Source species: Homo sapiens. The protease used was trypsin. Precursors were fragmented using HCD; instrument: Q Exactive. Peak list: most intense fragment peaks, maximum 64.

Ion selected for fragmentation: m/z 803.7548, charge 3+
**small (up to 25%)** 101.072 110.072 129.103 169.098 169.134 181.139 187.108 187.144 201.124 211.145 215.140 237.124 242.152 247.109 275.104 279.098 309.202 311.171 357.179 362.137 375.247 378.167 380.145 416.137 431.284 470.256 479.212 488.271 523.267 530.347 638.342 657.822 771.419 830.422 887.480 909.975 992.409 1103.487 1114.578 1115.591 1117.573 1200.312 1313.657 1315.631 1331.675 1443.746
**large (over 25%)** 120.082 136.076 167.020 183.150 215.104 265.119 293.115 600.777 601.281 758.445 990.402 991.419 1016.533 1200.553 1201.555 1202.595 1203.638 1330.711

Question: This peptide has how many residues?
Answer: It has 21 residues.

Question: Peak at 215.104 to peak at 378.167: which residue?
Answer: The gap comes to 163.063. The residue that fits is tyrosine (Y), residue mass 163.063.

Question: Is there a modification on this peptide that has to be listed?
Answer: Yes - a heavy SILAC label on R21.

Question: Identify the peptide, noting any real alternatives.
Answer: VDYTLSSSLLQSVEEPMVHLR(+6), probability 99%

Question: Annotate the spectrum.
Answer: 101.072 is imm(Q), 110.072 is imm(H), 136.076 is imm(Y), 181.139 is y1, 187.108 is a2, 215.104 is b2, 362.137 is int(DYT-H2O), 378.167 is b3, 380.145 is int(DYT), 431.284 is y3, 479.212 is b4, 530.347 is y4, 758.445 is y6, 887.480 is y7, 1016.533 is y8, 1115.591 is y9, 1313.657 is y11-NH3, 1330.711 is y11, 1443.746 is y12